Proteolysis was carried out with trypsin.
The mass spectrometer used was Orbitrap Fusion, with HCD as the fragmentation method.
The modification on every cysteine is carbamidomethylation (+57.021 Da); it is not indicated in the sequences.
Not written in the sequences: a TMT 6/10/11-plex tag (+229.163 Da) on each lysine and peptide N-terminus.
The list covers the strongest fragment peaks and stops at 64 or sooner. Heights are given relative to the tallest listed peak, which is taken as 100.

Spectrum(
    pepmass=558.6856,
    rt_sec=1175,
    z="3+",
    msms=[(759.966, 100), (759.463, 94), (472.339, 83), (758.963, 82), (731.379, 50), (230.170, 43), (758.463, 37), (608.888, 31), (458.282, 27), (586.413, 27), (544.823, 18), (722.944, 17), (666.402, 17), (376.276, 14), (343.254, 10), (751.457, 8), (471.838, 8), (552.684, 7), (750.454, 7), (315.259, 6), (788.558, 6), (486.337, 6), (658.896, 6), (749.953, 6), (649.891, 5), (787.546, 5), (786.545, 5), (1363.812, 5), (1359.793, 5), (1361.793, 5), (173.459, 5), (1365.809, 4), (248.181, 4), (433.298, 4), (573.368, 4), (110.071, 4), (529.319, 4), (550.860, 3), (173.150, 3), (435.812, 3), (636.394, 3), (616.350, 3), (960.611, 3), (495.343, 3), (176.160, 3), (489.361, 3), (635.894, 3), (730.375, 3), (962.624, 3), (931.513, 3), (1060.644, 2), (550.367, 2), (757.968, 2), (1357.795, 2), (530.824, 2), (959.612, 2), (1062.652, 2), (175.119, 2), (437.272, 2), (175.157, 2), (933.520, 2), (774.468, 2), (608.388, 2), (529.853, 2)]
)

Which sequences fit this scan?
LDASDKPLK, firm

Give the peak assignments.
472.339 = y4²⁺, 731.379 = b5, 230.170 = cleaved tag, 608.888 = y7²⁺, 458.282 = b2, 586.413 = y3, 544.823 = b6²⁺, 666.402 = y8²⁺, 376.276 = y1, 343.254 = b1, 552.684 = parent-H2O³⁺, 315.259 = a1, 649.891 = b8²⁺, 573.368 = y6²⁺, 529.319 = b3, 616.350 = b4, 489.361 = y2, 529.853 = y5²⁺